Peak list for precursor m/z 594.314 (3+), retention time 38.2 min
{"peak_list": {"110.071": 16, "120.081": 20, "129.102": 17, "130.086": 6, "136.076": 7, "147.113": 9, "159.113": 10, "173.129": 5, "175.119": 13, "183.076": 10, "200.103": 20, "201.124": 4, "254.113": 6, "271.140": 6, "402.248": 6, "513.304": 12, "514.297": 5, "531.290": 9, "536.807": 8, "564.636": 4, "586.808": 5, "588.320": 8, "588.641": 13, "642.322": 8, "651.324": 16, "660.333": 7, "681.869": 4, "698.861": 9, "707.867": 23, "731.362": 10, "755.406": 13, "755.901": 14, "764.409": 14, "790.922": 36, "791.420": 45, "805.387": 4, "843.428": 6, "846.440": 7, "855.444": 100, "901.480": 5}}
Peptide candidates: no reliable match
Neutral mass: 1779.920 Da

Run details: The study's record names Homo sapiens and Mus musculus. Sample details: strain: C57BL/6; material: cerebellum; genotype: wild type; extract: whole tissue lysate (8 M urea); method: Orbitrap Exploris 480. The proteins had been digested by trypsin. Fragmentation by HCD.